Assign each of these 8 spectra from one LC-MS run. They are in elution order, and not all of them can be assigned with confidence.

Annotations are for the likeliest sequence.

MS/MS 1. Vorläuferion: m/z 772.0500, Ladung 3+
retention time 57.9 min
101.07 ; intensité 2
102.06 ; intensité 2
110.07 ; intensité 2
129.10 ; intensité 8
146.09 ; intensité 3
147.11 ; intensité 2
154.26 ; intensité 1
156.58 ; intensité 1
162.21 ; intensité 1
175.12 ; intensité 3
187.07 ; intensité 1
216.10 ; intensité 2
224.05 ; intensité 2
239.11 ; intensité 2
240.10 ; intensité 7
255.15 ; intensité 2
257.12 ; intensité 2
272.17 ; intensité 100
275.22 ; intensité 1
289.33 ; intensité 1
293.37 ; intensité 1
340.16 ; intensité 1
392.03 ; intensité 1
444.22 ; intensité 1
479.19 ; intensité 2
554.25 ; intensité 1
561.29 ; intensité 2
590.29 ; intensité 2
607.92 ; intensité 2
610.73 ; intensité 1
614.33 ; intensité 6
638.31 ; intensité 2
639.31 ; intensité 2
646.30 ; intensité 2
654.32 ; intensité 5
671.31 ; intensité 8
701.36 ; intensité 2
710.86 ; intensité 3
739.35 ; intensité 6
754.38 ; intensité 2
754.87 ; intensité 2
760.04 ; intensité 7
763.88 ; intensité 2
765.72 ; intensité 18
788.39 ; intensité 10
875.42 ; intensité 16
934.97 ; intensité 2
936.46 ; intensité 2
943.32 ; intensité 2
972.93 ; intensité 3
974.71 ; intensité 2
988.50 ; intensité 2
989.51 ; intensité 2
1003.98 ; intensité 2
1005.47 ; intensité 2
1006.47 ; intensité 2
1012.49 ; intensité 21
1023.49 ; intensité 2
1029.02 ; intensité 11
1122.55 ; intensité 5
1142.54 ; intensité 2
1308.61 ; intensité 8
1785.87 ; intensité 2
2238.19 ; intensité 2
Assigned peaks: y1 +R = 175.12, y2 +P = 272.17, y4 +GD = 444.22, y6 +GL = 614.33, y7 +S = 701.36, y8 +S = 788.39, y9 +S = 875.42, y10 +L = 988.50, y21^2+ = 1029.02, b2 +QQ = 257.12, y2-NH3 = 255.15, b2-H2O = 239.11, b2-NH3 = 240.10, b3-H2O = 340.16, b6-NH3 = 671.31, b9-NH3 = 936.46, b10-NH3 = 1023.49, b11-NH3 = 1122.55, b11-H2O^2+ = 561.29, b12-NH3^2+ = 590.29, b13-NH3 = 1308.61, b13-H2O^2+ = 654.32, b14-H2O^2+ = 710.86, b15-H2O^2+ = 754.38, b15-NH3^2+ = 754.87, b21-H2O^2+ = 1012.49, a1 = 101.07, prec-H2O^3+ = 765.72, int GE = 187.07, imm(E) = 102.06, y10 iso1 = 989.51
Proposed sequence: QQTSSRPPASVGELSSSGLGDPR isolated at M+1
Estimated probability: 90%
Other possibilities: -
Calculated monoisotopic mass: 2312.1357 Da | From protein: Zinc finger CCCH domain-containing protein 4 (ZC3H4, Q9UPT8) | Taxon: Homo sapiens | Measured neutral mass: 2313.128 Da (M+1 peak)

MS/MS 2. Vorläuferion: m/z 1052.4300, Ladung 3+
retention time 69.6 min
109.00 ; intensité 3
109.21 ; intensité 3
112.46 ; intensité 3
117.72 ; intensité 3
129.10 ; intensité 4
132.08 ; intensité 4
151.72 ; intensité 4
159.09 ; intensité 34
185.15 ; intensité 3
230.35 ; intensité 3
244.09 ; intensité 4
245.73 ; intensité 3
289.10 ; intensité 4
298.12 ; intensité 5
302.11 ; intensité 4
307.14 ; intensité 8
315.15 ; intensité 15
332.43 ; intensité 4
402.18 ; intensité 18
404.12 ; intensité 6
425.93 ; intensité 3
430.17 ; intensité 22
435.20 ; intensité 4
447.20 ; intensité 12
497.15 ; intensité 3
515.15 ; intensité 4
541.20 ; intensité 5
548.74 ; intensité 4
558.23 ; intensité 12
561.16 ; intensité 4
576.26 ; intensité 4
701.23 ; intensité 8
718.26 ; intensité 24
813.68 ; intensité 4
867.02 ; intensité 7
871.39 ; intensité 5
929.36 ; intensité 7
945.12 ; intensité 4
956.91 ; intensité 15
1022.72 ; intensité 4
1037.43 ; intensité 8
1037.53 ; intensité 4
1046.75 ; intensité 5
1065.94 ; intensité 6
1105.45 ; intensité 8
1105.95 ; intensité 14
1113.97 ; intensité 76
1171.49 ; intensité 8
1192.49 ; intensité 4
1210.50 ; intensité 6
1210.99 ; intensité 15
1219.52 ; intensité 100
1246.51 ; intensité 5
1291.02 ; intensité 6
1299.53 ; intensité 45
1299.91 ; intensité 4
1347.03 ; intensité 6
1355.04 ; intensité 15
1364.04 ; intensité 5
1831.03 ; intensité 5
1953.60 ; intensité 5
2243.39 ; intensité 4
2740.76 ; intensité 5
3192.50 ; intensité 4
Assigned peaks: y2 +C[+57.0215]K = 307.14, y3 +Q = 435.20, y13^2+ = 871.39, y15^2+ +GN = 956.91, y18^2+ +PGC[+57.0215] = 1113.97, y20^2+ +PN = 1219.52, y21^2+ +C[+57.0215] = 1299.53, b3 +AGD = 244.09, b4 +W = 430.17, b5 +Q = 558.23, b6 +C[+57.0215] = 718.26, b8 +PN = 929.36, y1-H2O = 129.10, y18-NH3^2+ = 1105.45, y20-H2O^2+ = 1210.50, y21-NH3^2+ = 1291.02, y22-NH3^2+ = 1355.04, b5-NH3 = 541.20, b6-NH3 = 701.23, a4 = 402.18, prec-NH3^3+ = 1046.75, int QC[+57.0215] = 289.10, int DW = 302.11, int WQ = 315.15, int EC[+57.0215]N = 404.12, imm(W) = 159.09, y18-NH3^2+ iso1 = 1105.95
Proposed sequence: AGDWQC[+57.0215]PNPGC[+57.0215]GNQNFAWRTEC[+57.0215]NQC[+57.0215]K
Estimated probability: 90%
Other possibilities: -
Calculated monoisotopic mass: 3154.2651 Da | From protein: RNA-binding protein EWS (EWSR1, Q01844) | Taxon: Homo sapiens | Measured neutral mass: 3154.268 Da

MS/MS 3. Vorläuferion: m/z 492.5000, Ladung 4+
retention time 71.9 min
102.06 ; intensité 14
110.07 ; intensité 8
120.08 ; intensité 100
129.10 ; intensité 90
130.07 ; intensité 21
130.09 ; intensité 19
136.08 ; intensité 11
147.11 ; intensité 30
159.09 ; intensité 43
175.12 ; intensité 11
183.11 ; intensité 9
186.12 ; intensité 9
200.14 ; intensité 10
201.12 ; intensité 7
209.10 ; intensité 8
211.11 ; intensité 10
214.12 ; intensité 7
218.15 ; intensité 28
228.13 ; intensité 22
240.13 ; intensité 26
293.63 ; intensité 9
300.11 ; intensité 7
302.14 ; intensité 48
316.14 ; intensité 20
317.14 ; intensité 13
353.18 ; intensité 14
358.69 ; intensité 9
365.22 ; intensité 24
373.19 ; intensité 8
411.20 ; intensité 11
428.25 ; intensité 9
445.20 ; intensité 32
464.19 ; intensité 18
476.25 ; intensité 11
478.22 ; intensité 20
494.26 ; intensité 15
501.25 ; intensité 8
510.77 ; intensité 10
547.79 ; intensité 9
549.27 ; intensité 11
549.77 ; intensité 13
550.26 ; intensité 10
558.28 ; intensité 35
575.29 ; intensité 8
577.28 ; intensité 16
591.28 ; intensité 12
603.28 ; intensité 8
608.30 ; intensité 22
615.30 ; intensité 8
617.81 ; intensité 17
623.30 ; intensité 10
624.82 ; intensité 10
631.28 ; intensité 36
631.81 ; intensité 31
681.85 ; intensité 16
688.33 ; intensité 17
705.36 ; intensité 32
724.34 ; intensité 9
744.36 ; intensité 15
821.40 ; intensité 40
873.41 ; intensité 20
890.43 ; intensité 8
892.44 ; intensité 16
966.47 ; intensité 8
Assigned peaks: y1 +K = 147.11, y2 +A = 218.15, y3 +F = 365.22, y3^2+ = 183.11, y4 +E = 494.26, y5 +N = 608.30, y6 +P = 705.36, y6^2+ = 353.18, y8 +NF = 966.47, y9^2+ +K = 547.79, b2 +C[+57.0215]R = 317.14, b3 +Q = 445.20, b4 +W = 631.28, b4^2+ = 316.14, b5 +L = 744.36, b6 +E = 873.41, b7^2+ +K = 501.25, b8^2+ +N = 558.28, b9^2+ +F = 631.81, y1-H2O = 129.10, y1-NH3 = 130.09, y2-H2O = 200.14, y2-NH3 = 201.12, y4-H2O = 476.25, y5-NH3 = 591.28, y6-NH3 = 688.33, b2-NH3 = 300.11, b8-H2O^2+ = 549.27, b8-NH3^2+ = 549.77, b9-NH3^2+ = 623.30, a4 = 603.28, imm(E) = 102.06, imm(F) = 120.08, imm(W) = 159.09
Proposed sequence: C[+57.0215]RQWLEKNFPNEFAK
Estimated probability: 90%
Other possibilities: -
Calculated monoisotopic mass: 1965.9520 Da | From protein: Density-regulated protein (DENR, O43583) | Taxon: Homo sapiens | Measured neutral mass: 1965.971 Da
Further peaks fit a co-eluting peptide: LNVEKAPFLC[+57.0215]ER [z=3] - y1 = 175.12, b2 = 228.13, y3 = 464.19, y4 = 577.28, y5 = 724.34, y6 = 821.40, y7 = 892.44

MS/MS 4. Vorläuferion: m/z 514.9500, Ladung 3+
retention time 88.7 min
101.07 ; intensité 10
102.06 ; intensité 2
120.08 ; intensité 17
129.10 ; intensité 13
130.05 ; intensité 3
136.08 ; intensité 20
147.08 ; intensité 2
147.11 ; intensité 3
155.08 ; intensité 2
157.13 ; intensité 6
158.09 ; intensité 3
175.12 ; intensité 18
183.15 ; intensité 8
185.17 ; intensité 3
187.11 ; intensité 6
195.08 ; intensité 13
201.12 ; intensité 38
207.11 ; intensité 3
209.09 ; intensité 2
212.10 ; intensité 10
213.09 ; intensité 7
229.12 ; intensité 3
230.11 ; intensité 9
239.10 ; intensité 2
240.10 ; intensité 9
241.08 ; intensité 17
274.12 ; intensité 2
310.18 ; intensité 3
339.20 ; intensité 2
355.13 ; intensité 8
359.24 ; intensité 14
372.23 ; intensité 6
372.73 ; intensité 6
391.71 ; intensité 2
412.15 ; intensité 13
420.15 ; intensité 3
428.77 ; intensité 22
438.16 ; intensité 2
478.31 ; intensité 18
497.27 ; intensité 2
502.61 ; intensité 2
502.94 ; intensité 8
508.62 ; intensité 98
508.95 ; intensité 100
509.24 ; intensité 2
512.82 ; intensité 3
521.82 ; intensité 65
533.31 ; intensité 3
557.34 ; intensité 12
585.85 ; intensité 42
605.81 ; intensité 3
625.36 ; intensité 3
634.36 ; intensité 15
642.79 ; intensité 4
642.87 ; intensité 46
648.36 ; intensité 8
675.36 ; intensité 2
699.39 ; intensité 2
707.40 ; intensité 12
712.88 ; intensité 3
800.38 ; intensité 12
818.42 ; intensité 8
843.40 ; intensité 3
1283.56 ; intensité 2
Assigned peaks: y1 +R = 175.12, y3 +IA = 359.24, y6^2+ +LRD = 372.23, y7^2+ +I = 428.77, y8^2+ +V = 478.31, y9^2+ +S = 521.82, y10^2+ +A = 557.34, y11^2+ +G = 585.85, y12^2+ +N = 642.87, y13^2+ +E = 707.40, y1-NH3 = 158.09, y9-H2O^2+ = 512.82, y12-NH3^2+ = 634.36, b2-H2O = 240.10, b2-NH3 = 241.08, b3-NH3 = 355.13, b4-NH3 = 412.15, b13-H2O^2+ = 675.36, a1 = 101.07, a2 = 230.11, prec-H2O^3+ = 508.62, int SV = 187.11, int DI-CO = 201.12, int DI = 229.12, imm(E) = 102.06, y6^2+ iso1 = 372.73, prec-H2O^3+ iso1 = 508.95
Proposed sequence: QENGASVILRDIAR isolated at M+1
Estimated probability: 80%
Other possibilities: Q[+0.9840]ENGASVILRDIAR (confidence 10%)
A deamidated peptide is hard to tell from a heavier isotope of the unmodified one.
From protein: Elongation factor 1-delta (EEF1D, P29692) | Taxon: Homo sapiens | Measured neutral mass: 1541.828 Da (M+1 peak)

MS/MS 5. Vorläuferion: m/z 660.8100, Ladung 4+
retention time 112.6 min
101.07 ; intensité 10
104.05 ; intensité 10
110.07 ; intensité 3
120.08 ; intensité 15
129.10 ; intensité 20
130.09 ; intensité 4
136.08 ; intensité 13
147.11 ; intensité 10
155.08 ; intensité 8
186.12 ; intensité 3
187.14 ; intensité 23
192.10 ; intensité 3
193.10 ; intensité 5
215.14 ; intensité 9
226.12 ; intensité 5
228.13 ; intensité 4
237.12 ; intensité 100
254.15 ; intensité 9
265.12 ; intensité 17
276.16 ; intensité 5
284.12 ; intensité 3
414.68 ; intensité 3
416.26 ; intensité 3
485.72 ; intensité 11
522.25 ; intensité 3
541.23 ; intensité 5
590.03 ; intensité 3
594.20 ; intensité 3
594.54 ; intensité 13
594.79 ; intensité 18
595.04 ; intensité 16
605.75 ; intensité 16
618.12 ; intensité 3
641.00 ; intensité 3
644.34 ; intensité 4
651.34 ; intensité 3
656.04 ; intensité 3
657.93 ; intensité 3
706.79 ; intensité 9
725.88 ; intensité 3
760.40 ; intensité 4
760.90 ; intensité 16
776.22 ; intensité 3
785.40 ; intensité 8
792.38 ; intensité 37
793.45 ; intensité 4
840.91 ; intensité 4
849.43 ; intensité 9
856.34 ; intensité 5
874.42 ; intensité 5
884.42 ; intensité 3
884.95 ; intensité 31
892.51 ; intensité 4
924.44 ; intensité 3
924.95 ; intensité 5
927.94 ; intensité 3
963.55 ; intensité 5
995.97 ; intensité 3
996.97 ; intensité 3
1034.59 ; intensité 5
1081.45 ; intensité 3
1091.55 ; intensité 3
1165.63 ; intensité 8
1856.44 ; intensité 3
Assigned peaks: y1 +K = 147.11, y2 +E = 276.16, y6 = 793.45, y7 +V = 892.51, y8 +A = 963.55, y9 +A = 1034.59, y10 +M = 1165.63, y15^2+ = 884.42, y16^2+ +S = 927.94, b2 +TY = 265.12, y1-H2O = 129.10, y1-NH3 = 130.09, a2 = 237.12, int PGV = 254.15, int PGVMH = 522.25, imm(M) = 104.05, imm(H) = 110.07, imm(F) = 120.08, imm(Y) = 136.08
Proposed sequence: TYPGVMHSSC[+57.0215]PQ[+0.9840]EMAAVKEFLEK
Estimated probability: 98%
Other possibilities: -
Calculated monoisotopic mass: 2639.2070 Da | From protein: Acyl-protein thioesterase 2 (LYPLA2, O95372) | Taxon: Homo sapiens | Measured neutral mass: 2639.211 Da

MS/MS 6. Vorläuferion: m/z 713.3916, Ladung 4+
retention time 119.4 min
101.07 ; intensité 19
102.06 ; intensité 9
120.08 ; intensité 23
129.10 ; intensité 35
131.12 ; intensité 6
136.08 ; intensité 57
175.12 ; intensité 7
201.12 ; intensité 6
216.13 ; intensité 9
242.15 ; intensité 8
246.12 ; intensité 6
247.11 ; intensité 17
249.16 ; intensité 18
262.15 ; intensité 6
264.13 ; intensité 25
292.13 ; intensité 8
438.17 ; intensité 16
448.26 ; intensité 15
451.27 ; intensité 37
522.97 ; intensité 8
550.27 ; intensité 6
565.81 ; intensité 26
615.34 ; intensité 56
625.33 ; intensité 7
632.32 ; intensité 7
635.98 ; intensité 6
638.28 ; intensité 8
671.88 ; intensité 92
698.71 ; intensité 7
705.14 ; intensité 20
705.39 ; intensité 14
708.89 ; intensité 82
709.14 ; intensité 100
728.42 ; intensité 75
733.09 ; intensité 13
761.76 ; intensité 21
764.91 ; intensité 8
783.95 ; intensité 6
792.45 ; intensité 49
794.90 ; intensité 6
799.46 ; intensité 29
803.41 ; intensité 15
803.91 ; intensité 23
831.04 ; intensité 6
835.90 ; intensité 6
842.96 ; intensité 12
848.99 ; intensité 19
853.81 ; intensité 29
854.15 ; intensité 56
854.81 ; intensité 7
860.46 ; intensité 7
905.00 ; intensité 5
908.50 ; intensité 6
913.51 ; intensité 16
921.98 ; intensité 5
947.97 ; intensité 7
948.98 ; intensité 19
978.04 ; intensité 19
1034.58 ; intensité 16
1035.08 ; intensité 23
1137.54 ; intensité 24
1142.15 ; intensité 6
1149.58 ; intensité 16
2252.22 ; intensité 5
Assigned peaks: y1 +R = 175.12, y7^2+ = 451.27, y9^2+ +ND = 565.81, y10^2+ +V = 615.34, y11^2+ +I = 671.88, y11^3+ = 448.26, y12^2+ +L = 728.42, y13^2+ +Q = 792.45, y14^2+ +L = 848.99, y15^2+ +E = 913.51, y16^2+ +E = 978.04, y17^2+ +I = 1034.58, y19^2+ +SK = 1142.15, y19^3+ = 761.76, y20^3+ +L = 799.46, y21^3+ +Y = 853.81, b2 +QY = 292.13, y13-NH3^2+ = 783.95, y15-NH3^2+ = 905.00, b3-NH3 = 438.17, b4-H2O = 550.27, b5-NH3 = 638.28, b9-NH3 = 1137.54, b10-H2O^2+ = 625.33, a1 = 101.07, a2 = 264.13, prec-H2O^4+ = 708.89, prec-NH3^4+ = 709.14, int LS = 201.12, int SK = 216.13, int LQ = 242.15, imm(E) = 102.06, imm(Y) = 136.08, y21^3+ iso1 = 854.15, y17^2+ iso1 = 1035.08
Proposed sequence: QYYLSKIEELQLIVNDKSQNLRR
Estimated probability: 99%
Other possibilities: -
Calculated monoisotopic mass: 2849.5399 Da | From protein: 26S proteasome regulatory subunit 8 (PSMC5, P62195) | Taxon: Homo sapiens | Measured neutral mass: 2849.537 Da

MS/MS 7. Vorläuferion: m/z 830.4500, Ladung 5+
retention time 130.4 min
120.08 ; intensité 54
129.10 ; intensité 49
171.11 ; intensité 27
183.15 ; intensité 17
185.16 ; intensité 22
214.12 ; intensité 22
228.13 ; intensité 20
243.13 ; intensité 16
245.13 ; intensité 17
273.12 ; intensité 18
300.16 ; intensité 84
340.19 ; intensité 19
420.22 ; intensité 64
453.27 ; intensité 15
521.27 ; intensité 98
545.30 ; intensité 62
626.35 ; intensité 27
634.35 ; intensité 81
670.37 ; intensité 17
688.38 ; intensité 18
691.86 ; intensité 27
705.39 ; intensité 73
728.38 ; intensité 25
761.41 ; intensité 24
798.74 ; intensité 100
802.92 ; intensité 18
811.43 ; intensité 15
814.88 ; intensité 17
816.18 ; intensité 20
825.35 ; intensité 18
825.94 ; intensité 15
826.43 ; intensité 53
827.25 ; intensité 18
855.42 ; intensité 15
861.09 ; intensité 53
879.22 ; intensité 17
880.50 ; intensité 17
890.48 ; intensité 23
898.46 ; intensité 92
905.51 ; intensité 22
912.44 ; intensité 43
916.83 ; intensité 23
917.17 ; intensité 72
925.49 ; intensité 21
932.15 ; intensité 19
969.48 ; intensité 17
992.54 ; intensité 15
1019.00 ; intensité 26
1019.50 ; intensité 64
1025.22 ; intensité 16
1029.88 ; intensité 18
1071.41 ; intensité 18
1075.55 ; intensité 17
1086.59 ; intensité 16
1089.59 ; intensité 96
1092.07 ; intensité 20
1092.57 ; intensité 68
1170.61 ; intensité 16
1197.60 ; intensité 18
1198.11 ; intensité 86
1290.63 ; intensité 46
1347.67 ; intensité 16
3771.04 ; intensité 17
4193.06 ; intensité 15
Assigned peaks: y4 = 420.22, y5 +T = 521.27, y6 +L = 634.35, y7 +A = 705.39, y9 +SL = 905.51, y10 +S = 992.54, y11 +P = 1089.59, y11^2+ = 545.30, y21^2+ = 1092.07, y21^3+ = 728.38, y26^3+ = 916.83, b3 +QGS = 273.12, b10 = 1075.55, y14-NH3 = 1347.67, b13-NH3^2+ = 691.86, int PIE = 340.19, int IPIE = 453.27, imm(F) = 120.08, y26^3+ iso1 = 917.17, y21^2+ iso1 = 1092.57
Proposed sequence: QGSFTIEKPSPNIPIELIPHINKQTSSTPSSLALTSASR isolated at M+1
Estimated probability: 85%
Other possibilities: -
Calculated monoisotopic mass: 4146.1961 Da | From protein: Centrosomal protein of 170 kDa (CEP170, Q5SW79) | Taxon: Homo sapiens | Measured neutral mass: 4147.214 Da (M+1 peak)

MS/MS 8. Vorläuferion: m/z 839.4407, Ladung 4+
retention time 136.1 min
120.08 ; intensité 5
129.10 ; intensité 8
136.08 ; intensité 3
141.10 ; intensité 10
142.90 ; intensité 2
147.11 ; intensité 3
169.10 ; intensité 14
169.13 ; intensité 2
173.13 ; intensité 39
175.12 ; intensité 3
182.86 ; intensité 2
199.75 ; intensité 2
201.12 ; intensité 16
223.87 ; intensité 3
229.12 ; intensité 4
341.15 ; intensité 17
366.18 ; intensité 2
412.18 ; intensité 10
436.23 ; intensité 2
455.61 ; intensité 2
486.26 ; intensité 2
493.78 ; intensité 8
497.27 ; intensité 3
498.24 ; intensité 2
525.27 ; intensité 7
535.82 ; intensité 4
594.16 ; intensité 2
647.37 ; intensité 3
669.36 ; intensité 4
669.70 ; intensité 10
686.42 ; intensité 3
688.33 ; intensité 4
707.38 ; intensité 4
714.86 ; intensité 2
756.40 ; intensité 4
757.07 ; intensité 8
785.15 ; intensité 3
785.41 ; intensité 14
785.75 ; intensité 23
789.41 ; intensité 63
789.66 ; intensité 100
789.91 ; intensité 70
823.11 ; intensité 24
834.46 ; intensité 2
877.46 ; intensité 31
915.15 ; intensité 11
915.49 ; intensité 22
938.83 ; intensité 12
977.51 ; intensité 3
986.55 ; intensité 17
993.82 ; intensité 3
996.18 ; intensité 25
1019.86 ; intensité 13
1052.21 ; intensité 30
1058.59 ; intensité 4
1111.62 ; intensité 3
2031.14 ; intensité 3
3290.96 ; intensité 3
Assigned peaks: y1 +R = 175.12, y6 = 686.42, y9^2+ +RLD = 535.82, y18^3+ = 669.36, y19^3+ +N = 707.38, y20^3+ +F = 756.40, y21^3+ +S = 785.41, y22^3+ +L = 823.11, y23^3+ +Y = 877.46, y24^3+ +L = 915.15, y25^3+ +A = 938.83, y27^3+ +GD = 996.18, y28^3+ +A = 1019.86, y29^3+ +P = 1052.21, y29^4+ = 789.41, b2 +SL = 201.12, a2 = 173.13, int PAGD = 341.15, int PAGDA = 412.18, int PAGDAL = 525.27, imm(F) = 120.08, imm(Y) = 136.08, y21^3+ iso1 = 785.75, y29^4+ iso1 = 789.66, y29^4+ iso2 = 789.91, y24^3+ iso1 = 915.49
Proposed sequence: SLPAGDALYLSFNPPQPSRGTDRLDLPVTTR
Estimated probability: 90%
Other possibilities: -
Calculated monoisotopic mass: 3353.7368 Da | From protein: Rho guanine nucleotide exchange factor 2 (ARHGEF2, Q92974) | Taxon: Homo sapiens | Measured neutral mass: 3353.734 Da

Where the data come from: Organism: Homo sapiens. Sample conditions: strain: K562; material: cytoplasmic fraction; extract: total protein; method: nanoLC-MS/MS Q Exactive Plus, data-dependent; fraction: unfractionated. Digestion protease: trypsin. Method used for fragmentation: HCD.